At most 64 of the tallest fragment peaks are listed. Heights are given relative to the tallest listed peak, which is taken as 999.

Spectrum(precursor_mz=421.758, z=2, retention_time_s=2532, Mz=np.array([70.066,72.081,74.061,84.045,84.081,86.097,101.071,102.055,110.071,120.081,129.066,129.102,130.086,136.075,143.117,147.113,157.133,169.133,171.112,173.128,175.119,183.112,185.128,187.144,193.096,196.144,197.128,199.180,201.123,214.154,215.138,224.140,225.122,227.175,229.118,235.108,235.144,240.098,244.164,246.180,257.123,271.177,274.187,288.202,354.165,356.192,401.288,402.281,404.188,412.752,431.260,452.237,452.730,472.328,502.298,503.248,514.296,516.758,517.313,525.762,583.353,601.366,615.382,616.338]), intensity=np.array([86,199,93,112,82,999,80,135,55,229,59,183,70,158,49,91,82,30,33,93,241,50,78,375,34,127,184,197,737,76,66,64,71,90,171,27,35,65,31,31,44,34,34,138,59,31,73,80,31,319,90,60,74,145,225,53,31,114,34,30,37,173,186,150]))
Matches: {"QLEAIIR": "98%"}
Elemental formula: C37H67N11O11; Calculated mass: 841.5022 Da; Bond coverage: 5 of 6; Measured neutral mass: 841.501 Da; Order not shown by the fragments: Q1-L2
Peaks accounted for: 175.119 = y1; 288.202 = y2; 401.288 = y3; 472.328 = y4; 601.366 = y5; 271.177 = y2-NH3; 583.353 = y5-H2O; 224.140 = b2-H2O; 225.122 = b2-NH3; 354.165 = b3-NH3; 101.071 = a1; 214.154 = a2; 412.752 = prec-H2O 2+; 84.045 = imm. E-H2O; 86.097 = imm. L/I; 102.055 = imm. E

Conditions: The sample was sourced from Nasonia vitripennis. The proteins were cleaved with trypsin. What were the spectra measured on? Q Exactive HF.